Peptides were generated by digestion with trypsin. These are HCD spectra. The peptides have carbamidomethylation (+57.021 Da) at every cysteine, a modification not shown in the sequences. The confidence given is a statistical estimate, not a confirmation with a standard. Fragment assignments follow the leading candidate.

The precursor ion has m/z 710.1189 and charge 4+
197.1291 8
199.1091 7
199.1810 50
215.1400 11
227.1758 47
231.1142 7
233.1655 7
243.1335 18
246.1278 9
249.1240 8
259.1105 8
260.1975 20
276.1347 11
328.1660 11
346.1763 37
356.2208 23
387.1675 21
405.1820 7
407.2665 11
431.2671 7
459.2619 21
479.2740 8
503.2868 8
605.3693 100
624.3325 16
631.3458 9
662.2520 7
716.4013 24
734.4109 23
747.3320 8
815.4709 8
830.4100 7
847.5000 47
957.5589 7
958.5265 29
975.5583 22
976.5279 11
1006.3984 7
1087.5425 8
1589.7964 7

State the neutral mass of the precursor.
Using (m/z − 1.00728) × 4, the mass is 2836.446 Da.

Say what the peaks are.
y2 +IK at 260.1975; y3 +F at 407.2665; y5 +PT at 605.3693; y6 +E at 734.4109; y7 +L at 847.5000; y8 +Q at 975.5583; b2 +LL at 227.1758; b3 +E at 356.2208; b4 +F at 503.2868; b5 +Q at 631.3458; b7 +LA at 815.4709; b13 at 1589.7964; y6-H2O at 716.4013; y8-H2O at 957.5589; y8-NH3 at 958.5265; y8-H2O(2+) at 479.2740; a2 at 199.1810; int. PT at 199.1091; int. LE-CO at 215.1400; int. TF-H2O at 231.1142; int. LE at 243.1335; int. TF at 249.1240; int. FQ at 276.1347; int. PTF-H2O at 328.1660; int. PTF at 346.1763; int. EFQ-H2O at 387.1675; int. EFQ at 405.1820; int. PTFI at 459.2619

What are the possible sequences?
#1 LLEFQLALKDCEECIQLEPTFIK	99%

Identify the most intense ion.
m/z 605.3693 is y5: the last 5 residues (PTFIK), charge 1+.